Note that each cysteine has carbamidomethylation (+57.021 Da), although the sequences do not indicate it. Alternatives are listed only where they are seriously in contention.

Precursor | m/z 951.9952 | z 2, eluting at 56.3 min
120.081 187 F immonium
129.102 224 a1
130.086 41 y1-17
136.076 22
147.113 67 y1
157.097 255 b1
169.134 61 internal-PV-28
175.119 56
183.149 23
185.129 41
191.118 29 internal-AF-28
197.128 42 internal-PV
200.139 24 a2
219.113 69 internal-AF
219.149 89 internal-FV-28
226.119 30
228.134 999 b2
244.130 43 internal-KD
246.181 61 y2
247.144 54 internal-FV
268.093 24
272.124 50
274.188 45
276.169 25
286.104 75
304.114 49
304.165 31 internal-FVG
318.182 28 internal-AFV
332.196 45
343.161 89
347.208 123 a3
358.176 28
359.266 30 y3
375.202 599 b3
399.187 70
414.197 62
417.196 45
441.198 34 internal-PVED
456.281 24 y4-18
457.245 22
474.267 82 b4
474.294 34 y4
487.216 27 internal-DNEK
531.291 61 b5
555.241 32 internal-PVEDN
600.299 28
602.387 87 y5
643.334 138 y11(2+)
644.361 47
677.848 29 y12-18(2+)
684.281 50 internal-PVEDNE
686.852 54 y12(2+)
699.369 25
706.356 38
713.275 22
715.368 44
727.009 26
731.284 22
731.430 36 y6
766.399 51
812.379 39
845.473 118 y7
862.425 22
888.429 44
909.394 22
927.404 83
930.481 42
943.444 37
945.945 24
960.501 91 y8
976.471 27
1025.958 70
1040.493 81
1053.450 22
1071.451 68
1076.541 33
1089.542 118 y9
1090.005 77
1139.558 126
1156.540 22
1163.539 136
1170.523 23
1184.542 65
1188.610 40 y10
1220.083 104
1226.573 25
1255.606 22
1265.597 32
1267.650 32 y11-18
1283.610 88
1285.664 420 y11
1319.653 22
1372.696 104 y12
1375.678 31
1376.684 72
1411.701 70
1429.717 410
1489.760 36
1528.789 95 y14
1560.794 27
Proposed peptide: [+43.0058]-IAFVGSPVEDNEKDLVK
Assignment confidence: 0.99
Next best: none
PTMs: carbamylation on the N-terminus | Theoretical neutral mass: 1901.9735 Da | Precursor mass error: +1.3 ppm | Intensity explained: 61% | Species: Homo sapiens

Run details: Organism: Homo sapiens. Experimental condition: clinical group: histologically normal; time: adult; material: natural killer cells; extract: basic reversed-phase peptide fractionation; method: basic reversed-phase fractionation, LTQ Orbitrap Elite; fraction: 11. Dissociation method: HCD.